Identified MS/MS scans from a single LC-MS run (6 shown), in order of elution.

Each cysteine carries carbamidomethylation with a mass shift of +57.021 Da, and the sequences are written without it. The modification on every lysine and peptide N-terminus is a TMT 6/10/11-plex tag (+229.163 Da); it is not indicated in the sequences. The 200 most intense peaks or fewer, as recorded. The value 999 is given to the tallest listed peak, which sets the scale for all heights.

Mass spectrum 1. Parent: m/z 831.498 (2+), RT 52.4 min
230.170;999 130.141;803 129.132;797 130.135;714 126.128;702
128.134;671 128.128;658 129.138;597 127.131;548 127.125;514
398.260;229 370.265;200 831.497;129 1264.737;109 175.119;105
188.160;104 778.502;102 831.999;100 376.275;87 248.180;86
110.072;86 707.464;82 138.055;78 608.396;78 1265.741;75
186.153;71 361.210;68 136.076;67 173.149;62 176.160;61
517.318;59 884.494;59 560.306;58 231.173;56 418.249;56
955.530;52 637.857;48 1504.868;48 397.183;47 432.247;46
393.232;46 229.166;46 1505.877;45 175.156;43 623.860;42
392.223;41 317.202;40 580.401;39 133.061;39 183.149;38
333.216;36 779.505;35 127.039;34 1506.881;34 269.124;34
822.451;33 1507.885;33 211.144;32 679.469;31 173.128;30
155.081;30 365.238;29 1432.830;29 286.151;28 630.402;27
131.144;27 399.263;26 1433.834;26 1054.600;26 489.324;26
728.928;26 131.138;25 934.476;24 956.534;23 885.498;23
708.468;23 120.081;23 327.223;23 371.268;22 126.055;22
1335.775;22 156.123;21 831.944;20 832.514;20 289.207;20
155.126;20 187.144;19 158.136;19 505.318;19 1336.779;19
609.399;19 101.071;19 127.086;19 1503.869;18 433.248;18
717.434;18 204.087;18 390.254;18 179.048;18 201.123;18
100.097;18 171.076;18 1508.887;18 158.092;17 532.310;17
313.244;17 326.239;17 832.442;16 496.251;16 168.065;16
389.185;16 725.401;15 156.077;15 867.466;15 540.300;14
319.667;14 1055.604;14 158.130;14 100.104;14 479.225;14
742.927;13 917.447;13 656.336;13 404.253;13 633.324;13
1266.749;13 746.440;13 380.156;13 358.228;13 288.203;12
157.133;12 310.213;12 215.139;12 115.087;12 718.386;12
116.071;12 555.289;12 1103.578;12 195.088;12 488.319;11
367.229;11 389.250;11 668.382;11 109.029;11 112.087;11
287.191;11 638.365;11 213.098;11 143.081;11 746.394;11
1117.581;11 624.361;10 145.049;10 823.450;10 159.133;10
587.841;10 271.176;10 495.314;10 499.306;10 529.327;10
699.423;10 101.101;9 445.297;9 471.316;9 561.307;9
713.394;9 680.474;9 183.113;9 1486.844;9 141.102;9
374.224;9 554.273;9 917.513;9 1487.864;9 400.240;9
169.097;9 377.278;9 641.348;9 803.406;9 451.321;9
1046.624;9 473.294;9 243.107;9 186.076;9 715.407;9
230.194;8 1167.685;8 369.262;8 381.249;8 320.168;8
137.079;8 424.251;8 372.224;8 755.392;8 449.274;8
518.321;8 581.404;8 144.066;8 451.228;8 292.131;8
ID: PAPLVAPGNQVTLR
Probability correct: 99%
Alternative assignments: nothing close
Ion assignments: 101.071 imm(Q); 112.087 imm(R-NH3); 126.128 tag reporter; 127.125 tag reporter; 127.131 tag reporter; 128.128 tag reporter; 128.134 tag reporter; 129.132 tag reporter; 129.138 tag reporter; 130.135 tag reporter; 130.141 tag reporter; 131.138 tag reporter; 131.144 tag reporter; 158.092 y1-NH3; 175.119 y1; 230.170 whole tag; 231.173 whole tag isotope; 269.124 PGN internal; 271.176 y2-NH3; 288.203 y2; 310.213 PLV internal; 327.223 b1; 370.265 a2; 371.268 a2 isotope; 372.224 y3-NH3; 381.249 APLV internal; 389.250 y3; 397.183 PGNQ internal; 398.260 b2; 399.263 b2 isotope; 488.319 y4; 495.314 b3; 496.251 PGNQV internal; 580.401 a4; 581.404 a4 isotope; 608.396 b4; 609.399 b4 isotope; 679.469 a5; 680.474 a5 isotope; 707.464 b5; 708.468 b5 isotope; 713.394 y6-NH3; 778.502 b6; 779.505 b6 isotope; 831.497 precursor 2+; 831.999 precursor 2+ isotope; 867.466 y8-NH3; 884.494 y8; 885.498 y8 isotope; 955.530 y9; 956.534 y9 isotope; 1046.624 b9; 1054.600 y10; 1055.604 y10 isotope; 1167.685 y11; 1264.737 y12; 1265.741 y12 isotope; 1266.749 y12 2nd isotope; 1335.775 y13; 1336.779 y13 isotope

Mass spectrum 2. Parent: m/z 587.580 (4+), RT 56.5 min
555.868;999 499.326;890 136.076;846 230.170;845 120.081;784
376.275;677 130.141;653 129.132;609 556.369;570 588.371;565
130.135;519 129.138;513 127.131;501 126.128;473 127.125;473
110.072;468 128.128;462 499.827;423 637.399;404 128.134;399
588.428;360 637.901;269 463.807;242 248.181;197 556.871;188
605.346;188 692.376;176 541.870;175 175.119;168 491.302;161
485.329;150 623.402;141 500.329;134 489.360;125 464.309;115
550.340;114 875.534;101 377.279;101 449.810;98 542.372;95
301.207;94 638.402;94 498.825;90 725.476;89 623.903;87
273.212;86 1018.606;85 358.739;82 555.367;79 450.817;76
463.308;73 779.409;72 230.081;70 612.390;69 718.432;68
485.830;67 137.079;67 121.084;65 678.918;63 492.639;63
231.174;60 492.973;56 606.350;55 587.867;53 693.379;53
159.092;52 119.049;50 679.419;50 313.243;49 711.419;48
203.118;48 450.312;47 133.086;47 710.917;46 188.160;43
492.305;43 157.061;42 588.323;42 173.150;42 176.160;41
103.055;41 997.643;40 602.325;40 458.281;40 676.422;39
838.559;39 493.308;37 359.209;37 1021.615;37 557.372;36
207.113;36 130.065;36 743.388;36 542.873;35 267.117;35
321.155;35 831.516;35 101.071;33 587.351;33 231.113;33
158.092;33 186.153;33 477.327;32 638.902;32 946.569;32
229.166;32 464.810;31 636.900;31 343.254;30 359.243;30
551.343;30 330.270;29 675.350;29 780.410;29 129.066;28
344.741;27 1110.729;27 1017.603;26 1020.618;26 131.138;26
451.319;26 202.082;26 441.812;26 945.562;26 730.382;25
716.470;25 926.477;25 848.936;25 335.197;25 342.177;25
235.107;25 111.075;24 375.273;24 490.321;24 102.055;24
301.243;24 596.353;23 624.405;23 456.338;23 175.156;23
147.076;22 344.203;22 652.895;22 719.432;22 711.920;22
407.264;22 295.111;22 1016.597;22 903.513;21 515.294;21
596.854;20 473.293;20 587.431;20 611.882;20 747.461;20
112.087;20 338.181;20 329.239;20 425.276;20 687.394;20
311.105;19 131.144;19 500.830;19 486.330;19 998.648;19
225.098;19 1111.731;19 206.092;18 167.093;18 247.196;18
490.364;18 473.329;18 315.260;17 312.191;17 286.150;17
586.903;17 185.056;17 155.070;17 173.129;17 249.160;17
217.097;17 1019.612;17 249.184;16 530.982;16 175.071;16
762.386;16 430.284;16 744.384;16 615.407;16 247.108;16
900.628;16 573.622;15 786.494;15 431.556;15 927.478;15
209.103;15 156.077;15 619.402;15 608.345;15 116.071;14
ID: EKPLALYM[Oxidation]FSSNDK with an M+1 precursor
Probability correct: 99%
Alternative assignments: nothing close
Ion assignments: 102.055 imm(E); 120.081 imm(F); 121.084 imm(F) isotope; 126.128 tag reporter; 127.125 tag reporter; 127.131 tag reporter; 128.128 tag reporter; 128.134 tag reporter; 129.132 tag reporter; 129.138 tag reporter; 130.135 tag reporter; 130.141 tag reporter; 131.138 tag reporter; 131.144 tag reporter; 136.076 imm(Y); 137.079 imm(Y) isotope; 147.076 SS-CO internal; 157.061 SS-H2O internal; 175.071 SS internal; 202.082 SN internal; 207.113 FS-CO internal; 217.097 FS-H2O internal; 230.170 whole tag; 231.174 whole tag isotope; 235.107 FS internal; 267.117 M[Oxidation]F-CO internal; 295.111 M[Oxidation]F internal; 311.105 YM[Oxidation] internal; 338.181 y4-NH3 2+; 358.739 b2 2+; 359.209 b1; 359.243 b2 2+ isotope; 376.275 y1; 377.279 y1 isotope; 407.264 b3 2+; 463.807 b4 2+; 464.309 b4 2+ isotope; 464.810 b4 2+ 2nd isotope; 473.293 y2-H2O; 490.321 b5-H2O 2+; 491.302 y2; 492.305 y2 isotope; 499.326 b5 2+; 499.827 b5 2+ isotope; 500.329 b5 2+ 2nd isotope; 500.830 b5 2+ 3rd isotope; 555.868 b6 2+; 556.369 b6 2+ isotope; 556.871 b6 2+ 2nd isotope; 557.372 b6 2+ 3rd isotope; 605.346 y3; 606.350 y3 isotope; 637.399 b7 2+; 637.901 b7 2+ isotope; 638.402 b7 2+ 2nd isotope; 638.902 b7 2+ 3rd isotope; 675.350 y4-NH3; 692.376 y4; 693.379 y4 isotope; 710.917 b8 2+; 711.419 b8 2+ isotope; 711.920 b8 2+ 2nd isotope; 716.470 b2; 762.386 y5-NH3; 779.409 y5; 780.410 y5 isotope; 926.477 y6; 927.478 y6 isotope; 997.643 b5; 998.648 b5 isotope; 1110.729 b6; 1111.731 b6 isotope

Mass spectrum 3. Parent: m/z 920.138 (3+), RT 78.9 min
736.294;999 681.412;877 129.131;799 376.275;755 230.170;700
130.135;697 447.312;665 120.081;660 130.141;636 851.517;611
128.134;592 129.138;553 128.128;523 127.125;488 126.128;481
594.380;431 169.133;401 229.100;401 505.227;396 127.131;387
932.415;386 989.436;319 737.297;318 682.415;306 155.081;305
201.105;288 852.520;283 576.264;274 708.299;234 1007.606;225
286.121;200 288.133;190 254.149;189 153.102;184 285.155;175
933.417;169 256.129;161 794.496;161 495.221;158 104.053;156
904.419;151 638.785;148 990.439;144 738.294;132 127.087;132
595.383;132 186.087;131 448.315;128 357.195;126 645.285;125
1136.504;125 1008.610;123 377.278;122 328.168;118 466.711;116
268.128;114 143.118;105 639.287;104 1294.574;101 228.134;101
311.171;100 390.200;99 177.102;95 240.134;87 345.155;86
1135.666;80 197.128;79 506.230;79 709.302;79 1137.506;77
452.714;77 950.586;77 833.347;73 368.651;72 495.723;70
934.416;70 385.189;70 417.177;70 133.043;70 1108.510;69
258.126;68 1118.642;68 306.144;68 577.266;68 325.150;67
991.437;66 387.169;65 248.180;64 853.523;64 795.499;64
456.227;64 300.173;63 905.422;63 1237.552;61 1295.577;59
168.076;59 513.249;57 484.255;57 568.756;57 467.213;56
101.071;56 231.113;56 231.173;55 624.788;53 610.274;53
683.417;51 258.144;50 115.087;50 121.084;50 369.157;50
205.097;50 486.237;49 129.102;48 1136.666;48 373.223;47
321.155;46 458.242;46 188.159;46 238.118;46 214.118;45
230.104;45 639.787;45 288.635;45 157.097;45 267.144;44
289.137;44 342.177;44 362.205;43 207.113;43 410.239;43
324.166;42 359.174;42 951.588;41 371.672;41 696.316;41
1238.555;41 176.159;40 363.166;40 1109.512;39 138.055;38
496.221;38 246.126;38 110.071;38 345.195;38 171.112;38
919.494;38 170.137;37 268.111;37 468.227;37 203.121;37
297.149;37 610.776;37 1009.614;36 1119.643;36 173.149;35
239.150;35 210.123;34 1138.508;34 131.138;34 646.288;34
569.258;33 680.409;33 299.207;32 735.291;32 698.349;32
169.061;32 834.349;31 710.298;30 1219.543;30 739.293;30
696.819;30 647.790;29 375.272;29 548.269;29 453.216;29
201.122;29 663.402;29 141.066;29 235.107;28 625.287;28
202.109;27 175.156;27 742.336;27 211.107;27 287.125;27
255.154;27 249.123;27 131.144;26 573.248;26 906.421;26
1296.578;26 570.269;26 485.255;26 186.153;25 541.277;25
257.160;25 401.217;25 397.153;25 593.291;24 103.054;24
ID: CDACPVGFTGPMVQGVGISFAK with an M+2 precursor
Probability correct: 99%
Alternative assignments: nothing close
Ion assignments: 101.071 imm(Q); 104.053 imm(M); 120.081 imm(F); 121.084 imm(F) isotope; 126.128 tag reporter; 127.087 GP-CO internal; 127.125 tag reporter; 127.131 tag reporter; 128.128 tag reporter; 128.134 tag reporter; 129.102 VG-CO internal; 129.131 tag reporter; 129.138 tag reporter; 130.135 tag reporter; 130.141 tag reporter; 131.138 tag reporter; 131.144 tag reporter; 133.043 imm(C(cam)); 143.118 GI-CO internal; 155.081 GP internal; 157.097 VG internal; 169.133 PV-CO internal; 170.137 PV-CO internal isotope; 171.112 GI internal; 177.102 GF-CO internal; 186.087 QG internal; 197.128 PV internal; 201.105 PM-CO internal; 201.122 IS internal; 202.109 PM-CO internal isotope; 205.097 GF internal; 207.113 SF-CO internal; 214.118 GVG internal; 228.134 VQ internal; 229.100 PM internal; 230.104 PM internal isotope; 230.170 whole tag; 231.113 FT-H2O internal; 231.173 whole tag isotope; 235.107 SF internal; 238.118 TGP-H2O internal; 240.134 GIS-H2O internal; 249.123 FT internal; 254.149 PVG internal; 255.154 PVG internal isotope; 256.129 TGP internal; 258.144 GIS internal; 285.155 VQG internal; 286.121 GPM internal; 287.125 GPM internal isotope; 288.133 GFT-H2O internal; 289.137 GFT-H2O internal isotope; 306.144 GFT internal; 328.168 PMV internal; 342.177 QGVG internal; 359.174 MVQ internal; 362.205 a1; 363.166 GFTG internal; 376.275 y1; 377.278 y1 isotope; 385.189 GPMV internal; 387.169 TGPM internal; 390.200 b1; 401.217 PVGF internal; 447.312 y2; 448.315 y2 isotope; 456.227 PMVQ internal; 505.227 b2; 506.230 b2 isotope; 513.249 PMVQG internal; 548.269 a3; 576.264 b3; 577.266 b3 isotope; 594.380 y3; 595.383 y3 isotope; 663.402 y4-H2O; 681.412 y4; 682.415 y4 isotope; 683.417 y4 2nd isotope; 708.299 a4; 709.302 a4 isotope; 736.294 b4; 737.297 b4 isotope; 738.294 b4 2nd isotope; 739.293 b4 3rd isotope; 794.496 y5; 795.499 y5 isotope; 833.347 b5; 834.349 b5 isotope; 851.517 y6; 852.520 y6 isotope; 853.523 y6 2nd isotope; 904.419 a6; 905.422 a6 isotope; 906.421 a6 2nd isotope; 932.415 b6; 933.417 b6 isotope; 934.416 b6 2nd isotope; 950.586 y7; 951.588 y7 isotope; 989.436 b7; 990.439 b7 isotope; 991.437 b7 2nd isotope; 1007.606 y8; 1008.610 y8 isotope; 1009.614 y8 2nd isotope; 1108.510 a8; 1109.512 a8 isotope; 1118.642 y9-NH3; 1119.643 y9-NH3 isotope; 1135.666 y9; 1136.504 b8; 1136.666 y9 isotope; 1137.506 b8 isotope; 1138.508 b8 2nd isotope; 1219.543 b9-H2O; 1237.552 b9; 1238.555 b9 isotope; 1294.574 b10; 1295.577 b10 isotope; 1296.578 b10 2nd isotope

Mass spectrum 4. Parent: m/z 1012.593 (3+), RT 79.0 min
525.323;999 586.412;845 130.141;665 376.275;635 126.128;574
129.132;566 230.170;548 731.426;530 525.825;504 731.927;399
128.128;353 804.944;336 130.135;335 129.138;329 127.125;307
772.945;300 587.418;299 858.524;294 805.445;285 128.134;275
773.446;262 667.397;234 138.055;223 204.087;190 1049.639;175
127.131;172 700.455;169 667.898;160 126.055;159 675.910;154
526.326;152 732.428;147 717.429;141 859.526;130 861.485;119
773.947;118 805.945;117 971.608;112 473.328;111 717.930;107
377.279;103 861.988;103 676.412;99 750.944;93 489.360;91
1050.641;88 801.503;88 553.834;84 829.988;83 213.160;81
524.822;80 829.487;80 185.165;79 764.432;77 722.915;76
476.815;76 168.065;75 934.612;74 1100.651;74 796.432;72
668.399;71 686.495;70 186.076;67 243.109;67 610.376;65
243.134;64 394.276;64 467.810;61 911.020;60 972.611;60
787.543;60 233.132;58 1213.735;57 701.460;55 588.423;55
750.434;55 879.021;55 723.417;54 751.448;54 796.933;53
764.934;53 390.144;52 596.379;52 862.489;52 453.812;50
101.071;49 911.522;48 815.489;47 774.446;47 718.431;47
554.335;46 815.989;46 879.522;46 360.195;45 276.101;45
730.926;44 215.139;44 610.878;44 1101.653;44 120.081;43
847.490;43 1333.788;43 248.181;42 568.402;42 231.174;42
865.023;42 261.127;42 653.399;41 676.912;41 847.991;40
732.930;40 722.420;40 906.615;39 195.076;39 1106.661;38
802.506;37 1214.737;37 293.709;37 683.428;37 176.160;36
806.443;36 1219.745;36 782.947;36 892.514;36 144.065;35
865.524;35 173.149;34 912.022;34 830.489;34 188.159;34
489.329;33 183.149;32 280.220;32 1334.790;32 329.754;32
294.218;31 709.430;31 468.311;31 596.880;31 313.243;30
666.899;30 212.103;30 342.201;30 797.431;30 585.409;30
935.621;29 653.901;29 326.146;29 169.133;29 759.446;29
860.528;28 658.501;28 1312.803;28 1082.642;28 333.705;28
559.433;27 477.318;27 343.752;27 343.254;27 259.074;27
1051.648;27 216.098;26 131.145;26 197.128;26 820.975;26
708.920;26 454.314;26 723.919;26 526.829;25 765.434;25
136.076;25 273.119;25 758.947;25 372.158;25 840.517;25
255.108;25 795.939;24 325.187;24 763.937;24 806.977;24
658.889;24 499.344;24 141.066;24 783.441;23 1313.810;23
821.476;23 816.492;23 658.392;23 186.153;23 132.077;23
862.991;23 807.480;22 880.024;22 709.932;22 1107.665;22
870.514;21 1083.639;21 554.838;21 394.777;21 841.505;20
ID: KVTFN[Deamidated]GLNQM[Oxidation]IVIELGTNPLK with an M+2 precursor
Probability correct: 90%
Alternative assignments: nothing close
Ion assignments: 101.071 imm(Q); 120.081 imm(F); 126.128 tag reporter; 127.125 tag reporter; 127.131 tag reporter; 128.128 tag reporter; 128.134 tag reporter; 129.132 tag reporter; 129.138 tag reporter; 130.135 tag reporter; 130.141 tag reporter; 131.145 tag reporter; 185.165 IV-CO internal; 212.103 NP internal; 213.160 IV internal; 215.139 IE-CO internal; 216.098 TN internal; 230.170 whole tag; 231.174 whole tag isotope; 233.132 M[Oxidation]I-CO internal; 243.109 NQ internal; 243.134 IE internal; 255.108 GTN-H2O internal; 261.127 M[Oxidation]I internal; 273.119 GTN internal; 276.101 QM[Oxidation] internal; 293.709 y3 2+; 294.218 b1 2+; 325.187 NPL internal; 342.201 VIE internal; 343.752 b2 2+; 360.195 M[Oxidation]IV internal; 376.275 y1; 377.279 y1 isotope; 390.144 NQM[Oxidation] internal; 394.276 b3 2+; 394.777 b3 2+ isotope; 467.810 b4 2+; 468.311 b4 2+ isotope; 489.360 y2; 525.323 b5 2+; 525.825 b5 2+ isotope; 526.326 b5 2+ 2nd isotope; 526.829 b5 2+ 3rd isotope; 553.834 b6 2+; 554.335 b6 2+ isotope; 554.838 b6 2+ 2nd isotope; 559.433 a1; 568.402 y3-H2O; 586.412 y3; 587.418 y3 isotope; 588.423 y3 2nd isotope; 610.376 b7 2+; 610.878 b7 2+ isotope; 658.392 b8-H2O 2+; 658.501 a2; 658.889 b8-NH3 2+; 667.397 b8 2+; 667.898 b8 2+ isotope; 668.399 b8 2+ 2nd isotope; 683.428 y4-NH3; 686.495 b2; 700.455 y4; 701.460 y4 isotope; 722.420 b9-H2O 2+; 722.915 b9-NH3 2+; 723.417 b9-NH3 2+ isotope; 723.919 b9-NH3 2+ 2nd isotope; 731.426 b9 2+; 731.927 b9 2+ isotope; 732.428 b9 2+ 2nd isotope; 732.930 b9 2+ 3rd isotope; 787.543 b3; 795.939 b10-H2O 2+; 796.432 b10-NH3 2+; 796.933 b10-NH3 2+ isotope; 797.431 b10-NH3 2+ 2nd isotope; 801.503 y5; 802.506 y5 isotope; 804.944 b10 2+; 805.445 b10 2+ isotope; 805.945 b10 2+ 2nd isotope; 806.443 b10 2+ 3rd isotope; 840.517 y6-H2O; 841.505 y6-NH3; 858.524 y6; 859.526 y6 isotope; 860.528 y6 2nd isotope; 861.485 b11 2+; 861.988 b11 2+ isotope; 862.489 b11 2+ 2nd isotope; 862.991 b11 2+ 3rd isotope; 906.615 a4; 911.020 b12 2+; 911.522 b12 2+ isotope; 912.022 b12 2+ 2nd isotope; 934.612 b4; 935.621 b4 isotope; 971.608 y7; 972.611 y7 isotope; 1049.639 b5; 1050.641 b5 isotope; 1051.648 b5 2nd isotope; 1082.642 y8-H2O; 1083.639 y8-H2O isotope; 1100.651 y8; 1101.653 y8 isotope; 1106.661 b6; 1107.665 b6 isotope; 1213.735 y9; 1214.737 y9 isotope; 1219.745 b7; 1312.803 y10; 1313.810 y10 isotope; 1333.788 b8; 1334.790 b8 isotope

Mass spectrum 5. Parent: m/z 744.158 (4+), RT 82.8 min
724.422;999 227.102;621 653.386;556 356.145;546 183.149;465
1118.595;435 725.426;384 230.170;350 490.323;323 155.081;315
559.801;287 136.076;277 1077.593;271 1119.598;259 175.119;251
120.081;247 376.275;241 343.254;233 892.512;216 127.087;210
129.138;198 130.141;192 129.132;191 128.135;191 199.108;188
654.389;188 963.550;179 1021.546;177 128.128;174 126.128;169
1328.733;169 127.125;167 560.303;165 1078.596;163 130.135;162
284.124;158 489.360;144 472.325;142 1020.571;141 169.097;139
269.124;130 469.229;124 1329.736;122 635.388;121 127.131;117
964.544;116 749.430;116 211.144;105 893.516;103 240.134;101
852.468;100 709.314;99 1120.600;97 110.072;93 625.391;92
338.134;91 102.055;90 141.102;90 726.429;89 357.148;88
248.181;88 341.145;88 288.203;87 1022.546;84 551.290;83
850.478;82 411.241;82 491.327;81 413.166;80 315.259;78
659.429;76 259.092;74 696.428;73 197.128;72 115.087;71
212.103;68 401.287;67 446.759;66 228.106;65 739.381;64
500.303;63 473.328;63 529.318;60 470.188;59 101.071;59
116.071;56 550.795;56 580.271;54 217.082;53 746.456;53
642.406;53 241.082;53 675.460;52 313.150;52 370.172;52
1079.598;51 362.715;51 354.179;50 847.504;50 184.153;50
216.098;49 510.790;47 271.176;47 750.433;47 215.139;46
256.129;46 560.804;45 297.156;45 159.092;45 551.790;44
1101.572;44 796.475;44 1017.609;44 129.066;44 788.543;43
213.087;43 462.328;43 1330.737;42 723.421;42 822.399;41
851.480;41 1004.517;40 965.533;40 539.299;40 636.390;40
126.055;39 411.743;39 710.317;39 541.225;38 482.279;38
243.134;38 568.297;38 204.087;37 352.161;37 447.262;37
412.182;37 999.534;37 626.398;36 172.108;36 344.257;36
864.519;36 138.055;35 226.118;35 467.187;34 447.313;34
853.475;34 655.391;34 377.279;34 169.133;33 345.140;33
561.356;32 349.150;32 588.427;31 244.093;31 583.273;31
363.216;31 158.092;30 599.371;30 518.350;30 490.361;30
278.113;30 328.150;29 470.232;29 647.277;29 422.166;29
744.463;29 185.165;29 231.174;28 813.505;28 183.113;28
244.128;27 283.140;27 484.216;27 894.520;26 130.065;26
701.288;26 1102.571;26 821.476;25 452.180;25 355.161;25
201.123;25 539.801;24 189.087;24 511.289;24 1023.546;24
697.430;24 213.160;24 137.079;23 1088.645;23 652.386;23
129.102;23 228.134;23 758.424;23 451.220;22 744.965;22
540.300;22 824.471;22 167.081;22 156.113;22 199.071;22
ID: LFYAPAAGGPEELVPIPGNTNYAILR with an M+1 precursor
Probability correct: 99%
Alternative assignments: nothing close
Ion assignments: 101.071 AG-CO internal; 102.055 imm(E); 120.081 imm(F); 126.128 tag reporter; 127.087 GP-CO internal; 127.125 tag reporter; 127.131 tag reporter; 128.128 tag reporter; 128.135 tag reporter; 129.066 AG internal; 129.132 tag reporter; 129.138 tag reporter; 130.135 tag reporter; 130.141 tag reporter; 136.076 imm(Y); 137.079 imm(Y) isotope; 141.102 AP-CO internal; 155.081 GP internal; 158.092 y1-NH3; 169.097 AP internal; 169.133 VP-CO internal; 175.119 y1; 183.149 PI-CO internal; 184.153 PI-CO internal isotope; 185.165 LV-CO internal; 197.128 VP internal; 199.108 PE-CO internal; 211.144 PI internal; 212.103 GGP internal; 213.160 LV internal; 215.139 EL-CO internal; 216.098 NT internal; 227.102 PE internal; 228.106 PE internal isotope; 230.170 whole tag; 231.174 whole tag isotope; 240.134 APA internal; 241.082 EE-H2O internal; 243.134 EL internal; 259.092 EE internal; 269.124 PGN internal; 271.176 y2-NH3; 278.113 NY internal; 283.140 AGGP internal; 284.124 GPE internal; 288.203 y2; 297.156 PAAG internal; 315.259 a1; 338.134 PEE-H2O internal; 341.145 GGPE internal; 343.254 b1; 344.257 b1 isotope; 349.150 NYA internal; 354.179 PAAGG internal; 356.145 PEE internal; 357.148 PEE internal isotope; 370.172 PGNT internal; 401.287 y3; 413.166 GPEE internal; 462.328 a2; 469.229 PEEL internal; 470.232 PEEL internal isotope; 472.325 y4; 473.328 y4 isotope; 484.216 PGNTN internal; 490.323 b2; 491.327 b2 isotope; 550.795 y10-H2O 2+; 551.290 y10-NH3 2+; 551.790 y10-NH3 2+ isotope; 559.801 y10 2+; 560.303 y10 2+ isotope; 560.804 y10 2+ 2nd isotope; 568.297 PEELV internal; 625.391 a3; 626.398 a3 isotope; 635.388 y5; 636.390 y5 isotope; 647.277 PGNTNY internal; 653.386 b3; 654.389 b3 isotope; 655.391 b3 2nd isotope; 696.428 a4; 697.430 a4 isotope; 724.422 b4; 725.426 b4 isotope; 726.429 b4 2nd isotope; 749.430 y6; 750.433 y6 isotope; 821.476 b5; 850.478 y7; 851.480 y7 isotope; 864.519 a6; 892.512 b6; 893.516 b6 isotope; 894.520 b6 2nd isotope; 963.550 b7; 1004.517 y9-NH3; 1020.571 b8; 1021.546 y9; 1022.546 y9 isotope; 1023.546 y9 2nd isotope; 1077.593 b9; 1078.596 b9 isotope; 1079.598 b9 2nd isotope; 1101.572 y10-NH3; 1102.571 y10-NH3 isotope; 1118.595 y10; 1119.598 y10 isotope; 1120.600 y10 2nd isotope; 1328.733 y12; 1329.736 y12 isotope; 1330.737 y12 2nd isotope

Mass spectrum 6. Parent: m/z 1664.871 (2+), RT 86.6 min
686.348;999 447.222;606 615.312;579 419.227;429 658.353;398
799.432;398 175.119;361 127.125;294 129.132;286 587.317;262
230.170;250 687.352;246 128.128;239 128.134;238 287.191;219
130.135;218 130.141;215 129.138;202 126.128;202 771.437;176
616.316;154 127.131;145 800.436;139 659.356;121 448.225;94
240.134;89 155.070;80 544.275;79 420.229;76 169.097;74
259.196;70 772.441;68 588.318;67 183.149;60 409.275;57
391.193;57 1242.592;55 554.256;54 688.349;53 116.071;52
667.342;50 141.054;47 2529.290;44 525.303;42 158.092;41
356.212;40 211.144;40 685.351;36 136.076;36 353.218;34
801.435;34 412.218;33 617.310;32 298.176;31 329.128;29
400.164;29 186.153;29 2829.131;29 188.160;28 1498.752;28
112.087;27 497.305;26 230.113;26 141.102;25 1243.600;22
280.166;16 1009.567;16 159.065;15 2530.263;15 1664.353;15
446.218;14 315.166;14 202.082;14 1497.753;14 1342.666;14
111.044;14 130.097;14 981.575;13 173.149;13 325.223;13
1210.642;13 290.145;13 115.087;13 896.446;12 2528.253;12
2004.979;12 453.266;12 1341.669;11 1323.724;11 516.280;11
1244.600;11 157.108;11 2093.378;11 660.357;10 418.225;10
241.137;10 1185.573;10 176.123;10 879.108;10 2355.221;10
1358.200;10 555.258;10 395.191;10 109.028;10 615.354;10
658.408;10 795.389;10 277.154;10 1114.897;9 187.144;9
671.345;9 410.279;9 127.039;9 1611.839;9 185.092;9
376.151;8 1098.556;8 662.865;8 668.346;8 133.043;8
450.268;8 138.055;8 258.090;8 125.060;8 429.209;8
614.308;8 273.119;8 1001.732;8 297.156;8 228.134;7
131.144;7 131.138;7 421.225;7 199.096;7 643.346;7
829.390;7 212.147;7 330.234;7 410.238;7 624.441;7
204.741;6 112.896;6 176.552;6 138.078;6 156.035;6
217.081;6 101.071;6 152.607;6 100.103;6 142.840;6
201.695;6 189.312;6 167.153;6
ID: GCPAALPLSNLYETLGVVGSTTTQLYTDR with an M+2 precursor
Probability correct: 99%
Alternative assignments: nothing close
Ion assignments: 101.071 imm(Q); 112.087 imm(R-NH3); 126.128 tag reporter; 127.125 tag reporter; 127.131 tag reporter; 128.128 tag reporter; 128.134 tag reporter; 129.132 tag reporter; 129.138 tag reporter; 130.135 tag reporter; 130.141 tag reporter; 131.138 tag reporter; 131.144 tag reporter; 133.043 imm(C(cam)); 136.076 imm(Y); 141.102 PA-CO internal; 157.108 y1-H2O; 158.092 y1-NH3; 169.097 PA internal; 175.119 y1; 176.123 y1 isotope; 183.149 LP-CO internal; 202.082 SN internal; 211.144 LP internal; 212.147 LP internal isotope; 217.081 TD internal; 228.134 NL internal; 230.113 TQ internal; 230.170 whole tag; 240.134 PAA internal; 241.137 PAA internal isotope; 258.090 CP internal; 259.196 a1; 273.119 y2-NH3; 277.154 LY internal; 280.166 PLS-H2O internal; 287.191 b1; 290.145 y2; 297.156 LSN-H2O internal; 298.176 PLS internal; 315.166 LSN internal; 329.128 CPA internal; 353.218 PAAL internal; 391.193 y3; 400.164 CPAA internal; 412.218 PLSN internal; 419.227 a2; 420.229 a2 isotope; 429.209 b2-H2O; 447.222 b2; 448.225 b2 isotope; 450.268 PAALP internal; 516.280 a3; 525.303 PLSNL internal; 544.275 b3; 554.256 y4; 555.258 y4 isotope; 587.317 a4; 588.318 a4 isotope; 615.312 b4; 616.316 b4 isotope; 658.353 a5; 659.356 a5 isotope; 660.357 a5 2nd isotope; 667.342 y5; 668.346 y5 isotope; 686.348 b5; 687.352 b5 isotope; 688.349 b5 2nd isotope; 771.437 a6; 772.441 a6 isotope; 799.432 b6; 800.436 b6 isotope; 801.435 b6 2nd isotope; 896.446 y7; 981.575 a8; 1009.567 b8; 1185.573 y10; 1210.642 b10; 1242.592 y11; 1243.600 y11 isotope; 1244.600 y11 2nd isotope; 1323.724 b11; 1341.669 y12; 1342.666 y12 isotope; 1497.753 y14; 1498.752 y14 isotope

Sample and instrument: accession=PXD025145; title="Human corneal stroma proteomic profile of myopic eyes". The origin of the sample is Homo sapiens. Cross-sectional case-control study comparing the corneal stroma proteome of eyes with low versus high myopia, using lenticules removed during small incision lenticule extraction surgery. Nine eyes per group were pooled into three mixtures per group, labelled with TMT and analysed together in one multiplex split into fractions; key proteins were validated by PRM. Lenticule stroma pooled, SDT lysis, FASP trypsin digestion, TMT labelling (6 channels), high-pH reversed-phase fractionation; nano-LC C18, Q Exactive positive mode, data-dependent top-10 HCD. Conditions of this sample: run type: fraction series; material: corneal stroma tissue (surgical lenticule); clinical group: myopia; tmt channels: low myopia (3 pools) and high myopia (3 pools); fraction: fraction 14. Proteins were proteolysed with trypsin. Fragmentation by HCD; spectra measured on Q Exactive.